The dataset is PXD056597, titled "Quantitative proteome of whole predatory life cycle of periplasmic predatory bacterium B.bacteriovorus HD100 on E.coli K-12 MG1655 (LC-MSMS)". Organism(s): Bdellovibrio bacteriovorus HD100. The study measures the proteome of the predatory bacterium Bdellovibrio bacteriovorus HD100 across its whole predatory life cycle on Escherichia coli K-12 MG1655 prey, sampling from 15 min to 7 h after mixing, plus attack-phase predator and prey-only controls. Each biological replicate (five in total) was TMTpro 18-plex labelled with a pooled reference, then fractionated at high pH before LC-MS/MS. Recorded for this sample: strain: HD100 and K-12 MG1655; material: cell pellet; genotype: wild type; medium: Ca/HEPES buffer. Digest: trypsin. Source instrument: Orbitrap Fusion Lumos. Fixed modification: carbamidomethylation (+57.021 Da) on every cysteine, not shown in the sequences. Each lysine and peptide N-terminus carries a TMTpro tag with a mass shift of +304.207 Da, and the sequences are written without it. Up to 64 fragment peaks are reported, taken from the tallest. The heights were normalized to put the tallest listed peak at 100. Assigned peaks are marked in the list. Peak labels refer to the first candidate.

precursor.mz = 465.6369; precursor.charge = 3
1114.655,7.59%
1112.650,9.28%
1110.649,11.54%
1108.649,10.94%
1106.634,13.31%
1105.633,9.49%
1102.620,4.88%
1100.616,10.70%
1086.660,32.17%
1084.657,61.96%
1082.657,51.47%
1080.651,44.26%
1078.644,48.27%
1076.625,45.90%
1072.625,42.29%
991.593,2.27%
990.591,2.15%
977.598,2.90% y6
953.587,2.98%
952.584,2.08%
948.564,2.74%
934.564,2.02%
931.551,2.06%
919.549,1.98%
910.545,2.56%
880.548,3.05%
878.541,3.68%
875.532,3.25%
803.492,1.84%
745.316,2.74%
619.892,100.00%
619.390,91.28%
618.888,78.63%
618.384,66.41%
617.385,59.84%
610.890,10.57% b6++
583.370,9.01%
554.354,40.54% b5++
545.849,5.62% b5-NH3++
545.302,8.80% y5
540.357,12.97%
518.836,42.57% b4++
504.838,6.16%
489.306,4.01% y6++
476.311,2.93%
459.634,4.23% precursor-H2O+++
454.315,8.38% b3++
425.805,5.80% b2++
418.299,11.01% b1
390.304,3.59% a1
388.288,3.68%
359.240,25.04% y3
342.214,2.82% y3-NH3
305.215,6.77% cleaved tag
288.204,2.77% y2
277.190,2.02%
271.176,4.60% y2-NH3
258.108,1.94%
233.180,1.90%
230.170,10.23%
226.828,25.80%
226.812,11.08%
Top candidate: LKGEALR
Confidence: 99%
PTMs: only the fixed ones | Elemental formula: C50[13C]14H113N13[15N]4O16 | Mass error: -1.0 ppm | Intensity explained: 17% | Bond coverage: 6 of 6 | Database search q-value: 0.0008 | From protein: Oligopeptide ABC transporter, ATP-binding protein (appF, Q6ML32) | Residues: 85-91 | Measured neutral mass: 1393.889 Da | Order not fixed by the main ion series: none